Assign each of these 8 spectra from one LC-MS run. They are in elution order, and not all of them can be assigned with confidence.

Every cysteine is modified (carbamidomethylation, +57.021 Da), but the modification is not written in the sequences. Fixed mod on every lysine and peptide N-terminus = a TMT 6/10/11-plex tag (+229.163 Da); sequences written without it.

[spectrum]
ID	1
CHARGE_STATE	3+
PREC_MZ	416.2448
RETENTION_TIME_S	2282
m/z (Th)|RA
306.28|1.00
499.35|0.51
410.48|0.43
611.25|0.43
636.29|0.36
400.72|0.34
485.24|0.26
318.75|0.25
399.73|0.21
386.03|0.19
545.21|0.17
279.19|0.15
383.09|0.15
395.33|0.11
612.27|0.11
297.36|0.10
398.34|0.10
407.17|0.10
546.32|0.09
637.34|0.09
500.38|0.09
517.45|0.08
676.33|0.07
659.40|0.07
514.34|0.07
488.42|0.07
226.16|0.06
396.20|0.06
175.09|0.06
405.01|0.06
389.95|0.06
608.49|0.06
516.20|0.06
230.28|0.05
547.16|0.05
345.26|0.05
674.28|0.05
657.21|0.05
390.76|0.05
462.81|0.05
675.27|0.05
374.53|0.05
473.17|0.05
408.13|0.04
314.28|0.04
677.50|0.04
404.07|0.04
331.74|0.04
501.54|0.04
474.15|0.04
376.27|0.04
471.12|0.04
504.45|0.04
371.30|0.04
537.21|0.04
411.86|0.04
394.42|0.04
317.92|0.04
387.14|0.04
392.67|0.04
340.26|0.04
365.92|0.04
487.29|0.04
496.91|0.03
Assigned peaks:
y1+: 175.09
y3+: 386.03
y4+: 514.34
y5+: 611.25
y5++: 306.28
b3+: 499.35
b4+: 636.29
b4++: 318.75
precursor-H2O+++: 410.48
y3+ iso1: 387.14
b3+ iso1: 500.38
y5+ iso1: 612.27
b4+ iso1: 637.34
Peptide matches:
* GIVHPQNPR | 0.75
* other | 0.25

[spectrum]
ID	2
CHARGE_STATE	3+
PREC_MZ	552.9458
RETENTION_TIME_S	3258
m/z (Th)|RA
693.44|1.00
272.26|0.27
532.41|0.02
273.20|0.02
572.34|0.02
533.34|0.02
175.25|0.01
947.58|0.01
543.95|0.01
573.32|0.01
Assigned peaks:
y2+: 272.26
b10++: 693.44
Peptide matches:
* VREDESPPMDPR | 0.60
* other | 0.40

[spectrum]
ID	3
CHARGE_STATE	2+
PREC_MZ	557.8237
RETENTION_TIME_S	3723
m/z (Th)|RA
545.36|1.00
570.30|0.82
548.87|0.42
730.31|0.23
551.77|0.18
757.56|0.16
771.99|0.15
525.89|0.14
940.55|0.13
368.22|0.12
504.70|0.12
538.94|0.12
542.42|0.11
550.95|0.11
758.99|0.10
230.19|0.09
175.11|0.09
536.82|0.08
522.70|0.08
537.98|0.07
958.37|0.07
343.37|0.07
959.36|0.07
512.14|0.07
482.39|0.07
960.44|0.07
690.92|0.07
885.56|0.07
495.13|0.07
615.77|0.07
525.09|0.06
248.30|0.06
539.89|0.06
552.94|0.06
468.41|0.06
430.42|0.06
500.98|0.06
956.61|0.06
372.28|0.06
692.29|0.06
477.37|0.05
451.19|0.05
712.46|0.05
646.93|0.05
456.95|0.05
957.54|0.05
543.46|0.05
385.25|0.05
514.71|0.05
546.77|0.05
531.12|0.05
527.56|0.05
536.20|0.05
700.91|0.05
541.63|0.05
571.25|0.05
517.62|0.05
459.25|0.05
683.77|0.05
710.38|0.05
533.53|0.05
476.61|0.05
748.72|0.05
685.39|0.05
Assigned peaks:
y1+: 175.11
y3+: 385.25
y5+: 570.30
y6+: 685.39
b2+: 430.42
b3+: 545.36
b5+: 730.31
b7+: 940.55
y3-NH3+: 368.22
b5-H2O+: 712.46
precursor-H2O++: 548.87
y5+ iso1: 571.25
Peptide matches:
* LSDGQPLR | 0.60
* other | 0.40

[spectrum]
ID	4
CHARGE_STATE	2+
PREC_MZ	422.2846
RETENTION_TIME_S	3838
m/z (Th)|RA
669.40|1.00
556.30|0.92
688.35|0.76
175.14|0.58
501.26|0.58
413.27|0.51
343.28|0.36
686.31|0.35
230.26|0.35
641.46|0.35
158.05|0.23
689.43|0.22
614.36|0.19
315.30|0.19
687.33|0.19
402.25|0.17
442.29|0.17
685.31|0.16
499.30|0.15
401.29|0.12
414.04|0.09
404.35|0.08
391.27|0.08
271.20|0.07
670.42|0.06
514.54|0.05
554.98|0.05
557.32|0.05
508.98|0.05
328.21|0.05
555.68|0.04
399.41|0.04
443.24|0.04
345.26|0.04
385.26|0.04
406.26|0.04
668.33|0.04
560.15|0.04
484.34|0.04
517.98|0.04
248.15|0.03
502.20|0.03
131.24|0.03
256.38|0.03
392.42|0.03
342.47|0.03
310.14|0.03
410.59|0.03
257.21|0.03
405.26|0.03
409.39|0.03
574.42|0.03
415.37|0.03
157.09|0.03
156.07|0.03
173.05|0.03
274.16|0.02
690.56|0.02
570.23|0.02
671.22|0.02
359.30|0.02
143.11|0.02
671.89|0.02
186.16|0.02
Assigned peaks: none
Peptide matches: no peptide assigned

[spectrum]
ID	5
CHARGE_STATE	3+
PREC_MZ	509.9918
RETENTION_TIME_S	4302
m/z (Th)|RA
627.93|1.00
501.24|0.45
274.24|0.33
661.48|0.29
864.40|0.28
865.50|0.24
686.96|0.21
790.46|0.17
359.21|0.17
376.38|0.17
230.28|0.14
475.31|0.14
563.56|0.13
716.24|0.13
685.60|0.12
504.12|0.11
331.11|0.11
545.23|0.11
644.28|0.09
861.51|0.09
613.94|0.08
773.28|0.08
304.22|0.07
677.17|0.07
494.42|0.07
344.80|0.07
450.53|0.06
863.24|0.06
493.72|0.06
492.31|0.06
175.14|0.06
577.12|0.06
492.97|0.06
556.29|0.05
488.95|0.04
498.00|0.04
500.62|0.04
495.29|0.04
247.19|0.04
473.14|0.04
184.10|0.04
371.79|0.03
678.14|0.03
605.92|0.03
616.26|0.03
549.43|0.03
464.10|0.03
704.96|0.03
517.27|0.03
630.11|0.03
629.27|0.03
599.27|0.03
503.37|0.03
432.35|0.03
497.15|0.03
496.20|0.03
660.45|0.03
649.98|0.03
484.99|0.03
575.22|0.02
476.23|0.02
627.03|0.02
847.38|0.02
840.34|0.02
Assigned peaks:
y1+: 175.14
y2+: 274.24
y5+: 629.27
b1+: 331.11
b6++: 563.56
b7++: 627.93
a2+: 660.45
precursor-H2O+++: 504.12
Peptide matches:
* TKPNLIEVR | 0.70
* other | 0.30

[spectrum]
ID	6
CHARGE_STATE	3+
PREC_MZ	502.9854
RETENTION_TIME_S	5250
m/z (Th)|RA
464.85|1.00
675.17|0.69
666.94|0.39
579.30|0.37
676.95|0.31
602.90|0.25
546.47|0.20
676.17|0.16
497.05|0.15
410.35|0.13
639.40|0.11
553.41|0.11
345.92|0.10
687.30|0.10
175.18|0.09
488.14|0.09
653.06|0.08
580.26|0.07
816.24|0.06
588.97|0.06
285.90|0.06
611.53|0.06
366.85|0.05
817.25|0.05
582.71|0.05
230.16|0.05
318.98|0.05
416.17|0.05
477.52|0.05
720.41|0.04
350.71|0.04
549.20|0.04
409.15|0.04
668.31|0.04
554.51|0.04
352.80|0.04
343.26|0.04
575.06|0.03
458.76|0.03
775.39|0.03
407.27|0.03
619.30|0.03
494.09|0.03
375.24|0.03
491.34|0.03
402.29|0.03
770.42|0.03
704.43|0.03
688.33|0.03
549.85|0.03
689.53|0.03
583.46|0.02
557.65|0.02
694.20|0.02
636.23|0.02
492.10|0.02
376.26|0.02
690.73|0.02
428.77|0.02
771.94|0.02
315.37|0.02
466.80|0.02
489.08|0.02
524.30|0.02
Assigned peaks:
y1+: 175.18
y3+: 416.17
y4+: 579.30
b1+: 343.26
b4++: 464.85
b5++: 546.47
b6++: 602.90
b7++: 666.94
precursor-H2O+++: 497.05
y4+ iso1: 580.26
Peptide matches:
* LKLDYLQR | 0.95
Calculated monoisotopic mass: 1505.9335 Da
Error: +0.5 ppm
Protein: Transmembrane protein (PAPYR_3475, A0ABQ8UMN6)
Protein positions: 165-172
Stretches of unproven order: K2-D4

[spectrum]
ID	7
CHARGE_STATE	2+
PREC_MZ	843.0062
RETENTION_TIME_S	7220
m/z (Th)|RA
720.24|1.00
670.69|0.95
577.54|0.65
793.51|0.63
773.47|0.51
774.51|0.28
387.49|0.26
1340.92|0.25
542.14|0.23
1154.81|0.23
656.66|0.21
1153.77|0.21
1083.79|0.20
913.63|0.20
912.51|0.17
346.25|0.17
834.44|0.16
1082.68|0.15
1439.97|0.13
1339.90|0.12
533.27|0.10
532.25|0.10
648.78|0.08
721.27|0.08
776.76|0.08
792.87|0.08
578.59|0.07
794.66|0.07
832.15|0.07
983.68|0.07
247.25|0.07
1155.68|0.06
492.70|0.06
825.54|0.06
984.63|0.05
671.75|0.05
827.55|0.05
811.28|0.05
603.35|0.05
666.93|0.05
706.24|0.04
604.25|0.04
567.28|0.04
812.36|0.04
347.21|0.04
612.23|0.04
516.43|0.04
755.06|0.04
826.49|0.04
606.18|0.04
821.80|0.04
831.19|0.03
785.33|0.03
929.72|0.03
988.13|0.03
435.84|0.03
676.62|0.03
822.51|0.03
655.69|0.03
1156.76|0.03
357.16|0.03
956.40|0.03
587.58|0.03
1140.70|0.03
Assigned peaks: none
Peptide matches: no confident match

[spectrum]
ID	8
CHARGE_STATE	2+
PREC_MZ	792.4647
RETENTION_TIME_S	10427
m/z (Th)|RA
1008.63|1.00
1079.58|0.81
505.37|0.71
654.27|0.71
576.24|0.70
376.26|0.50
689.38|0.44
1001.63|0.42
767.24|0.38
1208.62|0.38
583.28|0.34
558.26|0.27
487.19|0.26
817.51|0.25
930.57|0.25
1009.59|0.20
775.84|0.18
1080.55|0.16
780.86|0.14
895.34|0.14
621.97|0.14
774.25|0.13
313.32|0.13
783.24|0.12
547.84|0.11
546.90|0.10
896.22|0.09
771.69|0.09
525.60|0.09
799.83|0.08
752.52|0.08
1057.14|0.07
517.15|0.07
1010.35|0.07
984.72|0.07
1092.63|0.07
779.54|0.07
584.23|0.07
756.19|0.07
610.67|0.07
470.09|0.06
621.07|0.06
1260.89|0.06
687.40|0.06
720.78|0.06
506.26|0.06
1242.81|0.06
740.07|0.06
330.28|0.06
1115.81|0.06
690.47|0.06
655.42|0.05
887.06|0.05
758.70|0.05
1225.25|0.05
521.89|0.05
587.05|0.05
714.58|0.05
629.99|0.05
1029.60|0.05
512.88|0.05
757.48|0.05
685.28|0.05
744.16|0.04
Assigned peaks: none
Peptide matches: none found

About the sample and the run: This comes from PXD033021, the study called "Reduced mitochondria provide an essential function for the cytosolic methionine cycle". The sample material stems from Paratrimastix pyriformis. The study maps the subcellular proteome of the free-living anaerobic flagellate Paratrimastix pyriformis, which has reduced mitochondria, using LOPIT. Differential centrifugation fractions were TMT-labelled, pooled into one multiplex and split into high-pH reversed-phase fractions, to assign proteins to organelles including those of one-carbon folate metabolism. Sample details: material: cells; tmt channels: differential centrifugation subcellular fractions (LOPIT). Proteins were digested with trypsin. The instrument was Orbitrap Fusion, and the fragmentation method was CID. Fragment masses are of low resolution, good to about 0.5 m/z.